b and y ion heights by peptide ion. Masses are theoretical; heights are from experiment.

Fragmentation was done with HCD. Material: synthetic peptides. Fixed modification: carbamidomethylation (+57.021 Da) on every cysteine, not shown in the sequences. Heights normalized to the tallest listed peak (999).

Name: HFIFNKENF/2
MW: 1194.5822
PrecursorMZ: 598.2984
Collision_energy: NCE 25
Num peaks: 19
166.0863 88 y1
280.1292 194 y2
285.1346 999 b2
394.2161 11 b6++
398.2187 263 b3
409.1718 39 y3
458.7374 164 b7++
515.7589 389 b8++
529.7689 14 y8++
537.2667 80 y4
545.2871 98 b4
651.3097 120 y5
659.3300 163 b5
787.4250 105 b6
798.3781 320 y6
911.4622 688 y7
916.4676 131 b7
1030.5105 17 b8
1058.5305 362 y8

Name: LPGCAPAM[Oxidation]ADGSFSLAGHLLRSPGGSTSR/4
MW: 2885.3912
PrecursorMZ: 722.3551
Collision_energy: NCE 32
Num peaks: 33
175.1190 239 y1
211.1441 148 b2
268.1656 99 b3
423.2337 112 y12+++
428.1962 71 b4
442.2408 45 y13+++
465.9199 68 y14+++
499.2333 276 b5
503.6146 78 y15+++
509.2754 120 y10++
532.6252 162 y16+++
565.8174 103 y11++
581.6481 131 y17+++
596.2861 55 b6
610.6588 59 y18+++
629.6659 122 y19+++
634.3469 220 y12++
661.3264 126 y7
662.8577 773 y13++
667.3232 450 b7
698.3762 999 y14++
754.9182 427 y15++
796.7290 287 y24+++
798.4343 910 y16++
814.3586 276 b8
820.4080 125 y25+++
871.9684 493 y17++
885.3958 114 b9
915.4845 209 y18++
943.9952 455 y19++
1000.4227 65 b10
1001.5087 208 y20++
1037.0272 197 y21++

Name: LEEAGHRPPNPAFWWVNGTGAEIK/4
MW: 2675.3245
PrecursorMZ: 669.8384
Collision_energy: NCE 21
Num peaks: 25
147.1128 51 y1
243.1339 79 b2
260.1969 41 y2
395.2087 79 y8++
444.7429 77 y9++
517.2980 132 y5
534.9319 43 b14+++
537.7825 31 y10++
551.2755 34 b10++
596.9584 312 b15+++
618.3457 129 y6
629.9811 50 b16+++
635.3204 112 b12++
675.3672 356 y7
687.0026 63 b18+++
708.8546 249 b13++
788.4014 58 y14++
789.4101 906 y8
801.8942 859 b14++
806.3856 62 b22+++
812.0732 42 y22+++
888.4785 170 y9
890.4479 100 b8
894.9339 999 b15++
944.4681 244 b16++

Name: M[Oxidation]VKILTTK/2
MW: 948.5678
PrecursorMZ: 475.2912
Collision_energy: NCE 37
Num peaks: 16
147.1128 999 y1
247.1111 361 b2
248.1605 727 y2
288.1918 20 y5++
349.2082 688 y3
351.7146 16 b6++
352.2393 216 y6++
375.2061 152 b3
401.7735 101 y7++
462.2922 653 y4
488.2901 383 b4
575.3763 843 y5
601.3742 176 b5
702.4219 89 b6
703.4713 898 y6
802.5397 89 y7

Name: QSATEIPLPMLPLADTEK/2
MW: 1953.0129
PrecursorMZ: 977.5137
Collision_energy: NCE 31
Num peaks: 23
147.1128 17 y1
216.0979 72 b2
287.1350 58 b3
377.2031 31 y3
388.1827 44 b4
492.2300 28 y4
517.2253 210 b5
557.7943 38 y10++
563.2672 34 y5
630.3093 91 b6
662.8627 6 y12++
676.3512 9 y6
727.3621 20 b7
773.4039 418 y7
840.4462 19 b8
886.4880 75 y8
1017.5285 19 y9
1114.5813 436 y10
1227.6653 38 y11
1324.7181 999 y12
1437.8021 85 y13
1566.8447 10 y14
1667.8925 17 y15

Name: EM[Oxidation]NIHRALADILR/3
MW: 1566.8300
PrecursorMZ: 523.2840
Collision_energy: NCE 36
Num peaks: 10
175.1190 831 y1
277.0853 114 b2
401.2871 724 y3
464.2903 398 y8++
516.3140 215 y4
532.8198 999 y9++
587.3511 487 y5
589.3618 314 y10++
646.3833 729 y11++
700.4352 141 y6

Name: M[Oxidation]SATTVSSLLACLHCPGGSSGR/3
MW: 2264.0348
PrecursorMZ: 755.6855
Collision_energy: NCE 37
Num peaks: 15
175.1190 713 y1
235.0747 684 b2
306.1118 371 b3
594.2559 137 y11++
617.3002 999 y7
686.3165 97 y13++
777.3308 722 y8
786.3745 104 y15++
829.8905 156 y16++
879.4247 124 y17++
914.3897 615 y9
1027.4738 251 y10
1187.5044 338 y11
1258.5415 553 y12
1371.6256 254 y13

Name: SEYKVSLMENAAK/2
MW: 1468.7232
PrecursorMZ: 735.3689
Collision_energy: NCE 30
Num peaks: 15
147.1128 193 y1
217.0819 346 b2
218.1499 151 y2
380.1452 150 b3
403.2299 100 y4
532.2725 126 y5
545.7999 245 y10++
607.3086 282 b5
627.3315 301 y11++
663.3130 310 y6
776.3971 102 y7
863.4291 903 y8
938.4652 99 b8
962.4976 999 y9
1090.5925 168 y10